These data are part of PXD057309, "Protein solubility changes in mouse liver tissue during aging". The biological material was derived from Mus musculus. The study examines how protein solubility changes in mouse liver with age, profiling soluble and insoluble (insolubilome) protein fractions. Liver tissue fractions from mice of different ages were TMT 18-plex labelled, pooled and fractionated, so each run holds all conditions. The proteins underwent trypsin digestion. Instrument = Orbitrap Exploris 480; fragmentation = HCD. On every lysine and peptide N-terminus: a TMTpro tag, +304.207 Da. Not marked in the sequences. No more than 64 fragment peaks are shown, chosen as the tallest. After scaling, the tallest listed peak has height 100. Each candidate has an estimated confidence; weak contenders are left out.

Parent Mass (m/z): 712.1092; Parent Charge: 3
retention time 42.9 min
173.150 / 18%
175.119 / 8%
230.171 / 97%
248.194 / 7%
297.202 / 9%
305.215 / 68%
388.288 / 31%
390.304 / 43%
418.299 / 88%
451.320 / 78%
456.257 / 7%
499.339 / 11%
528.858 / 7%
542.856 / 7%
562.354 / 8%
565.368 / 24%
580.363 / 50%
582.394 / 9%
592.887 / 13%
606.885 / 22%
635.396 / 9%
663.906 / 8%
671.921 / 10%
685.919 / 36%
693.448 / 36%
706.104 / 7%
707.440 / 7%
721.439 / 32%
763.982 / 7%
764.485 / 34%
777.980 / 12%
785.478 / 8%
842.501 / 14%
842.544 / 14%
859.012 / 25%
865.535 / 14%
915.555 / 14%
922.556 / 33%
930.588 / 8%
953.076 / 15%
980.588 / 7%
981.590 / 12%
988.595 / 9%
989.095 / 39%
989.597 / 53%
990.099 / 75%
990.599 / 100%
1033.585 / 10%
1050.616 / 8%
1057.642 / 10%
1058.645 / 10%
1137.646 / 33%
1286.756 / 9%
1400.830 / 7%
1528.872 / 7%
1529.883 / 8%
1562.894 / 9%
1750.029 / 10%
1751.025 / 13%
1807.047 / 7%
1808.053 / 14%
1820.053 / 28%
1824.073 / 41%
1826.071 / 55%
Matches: {"IFKSQGTALEK": "99%"}
Mods: only the fixed ones | Molecular formula: C79[13C]21H167N17[15N]6O26 | Error: +3.7 ppm | Measured neutral mass: 2133.306 Da
Explained peaks: 451.320 (y1+ +K); 580.363 (y2+ +E); 693.448 (y3+ +L); 764.485 (y4+ +A); 865.535 (y5+ +T); 922.556 (y6+ +G); 1050.616 (y7+ +Q); 1137.646 (y8+ +S); 785.478 (y9++ +K); 859.012 (y10++ +F); 418.299 (b1+ +I); 565.368 (b2+ +F); 499.339 (b3++ +K); 542.856 (b4++ +S); 606.885 (b5++ +Q); 635.396 (b6++ +G); 685.919 (b7++ +T); 721.439 (b8++ +A); 777.980 (b9++ +L); 842.501 (b10++ +E); 562.354 (y2-H2O+); 1033.585 (y7-NH3+); 390.304 (a1+); 706.104 (precursor-H2O+++); 305.215 (whole tag)